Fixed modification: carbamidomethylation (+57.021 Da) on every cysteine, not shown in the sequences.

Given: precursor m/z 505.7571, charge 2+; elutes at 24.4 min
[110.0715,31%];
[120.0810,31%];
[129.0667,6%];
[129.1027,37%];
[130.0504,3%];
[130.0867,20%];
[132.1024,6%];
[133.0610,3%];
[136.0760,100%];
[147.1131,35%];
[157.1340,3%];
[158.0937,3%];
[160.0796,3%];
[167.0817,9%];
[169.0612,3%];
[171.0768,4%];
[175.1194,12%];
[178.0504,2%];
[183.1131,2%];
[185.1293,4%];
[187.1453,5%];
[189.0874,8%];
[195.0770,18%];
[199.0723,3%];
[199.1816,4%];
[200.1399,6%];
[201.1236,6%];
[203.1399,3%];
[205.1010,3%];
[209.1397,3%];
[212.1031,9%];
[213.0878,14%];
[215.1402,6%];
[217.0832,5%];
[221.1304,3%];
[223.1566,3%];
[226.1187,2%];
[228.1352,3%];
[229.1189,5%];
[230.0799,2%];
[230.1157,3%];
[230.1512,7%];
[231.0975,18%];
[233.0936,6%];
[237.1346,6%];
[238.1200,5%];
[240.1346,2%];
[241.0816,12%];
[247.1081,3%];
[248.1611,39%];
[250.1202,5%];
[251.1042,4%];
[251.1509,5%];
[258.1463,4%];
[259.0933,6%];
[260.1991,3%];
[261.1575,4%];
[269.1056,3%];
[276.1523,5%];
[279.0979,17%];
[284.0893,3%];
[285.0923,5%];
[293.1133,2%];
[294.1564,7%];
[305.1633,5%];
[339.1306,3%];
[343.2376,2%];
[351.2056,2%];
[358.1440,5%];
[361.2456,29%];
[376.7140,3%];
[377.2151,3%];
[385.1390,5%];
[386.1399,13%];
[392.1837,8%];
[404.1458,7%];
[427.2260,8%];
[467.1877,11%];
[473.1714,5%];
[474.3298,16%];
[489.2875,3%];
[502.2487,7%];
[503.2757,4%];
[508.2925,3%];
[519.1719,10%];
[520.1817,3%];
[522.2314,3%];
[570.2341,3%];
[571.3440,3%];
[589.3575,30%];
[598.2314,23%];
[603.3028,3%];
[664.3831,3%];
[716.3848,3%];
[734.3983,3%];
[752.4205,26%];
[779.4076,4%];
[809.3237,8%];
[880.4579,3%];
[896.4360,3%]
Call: EEYDILTK (confidence 99%)
Calculated mass: 1009.4968 Da
Explained intensity: 52%
Bond coverage: 6 of 7
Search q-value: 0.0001
Precursor neutral mass: 1009.500 Da
Order taken from the database: none
Peak annotations: y1-H2O at 129.1027; y1-NH3 at 130.0867; Y immonium at 136.0760; y1 at 147.1131; internal-LT-CO at 187.1453; internal-DI-CO at 201.1236; internal-LT at 215.1402; internal-DI at 229.1189; y2-H2O at 230.1512; a2 at 231.0975; b2-H2O at 241.0816; y2 at 248.1611; internal-YD-CO at 251.1042; b2 at 259.0933; internal-YD at 279.0979; internal-EY at 293.1133; y3-H2O at 343.2376; y3 at 361.2456; y6^2 at 376.7140; internal-YDI at 392.1837; b3-H2O at 404.1458; y4 at 474.3298; b4-H2O at 519.1719; y5-H2O at 571.3440; y5 at 589.3575; y6 at 752.4205

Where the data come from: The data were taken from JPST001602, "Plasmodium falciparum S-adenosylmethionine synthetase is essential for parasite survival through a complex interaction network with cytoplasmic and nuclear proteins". Experimental condition: organism: Plasmodium falciparum; strain: NF54; extract: streptavidin pull-down of biotinylated proteins; method: nanoLC-MS/MS Orbitrap Exploris 480 DDA positive mode. Enzymatic digestion was performed using trypsin. How were the ions fragmented? By HCD.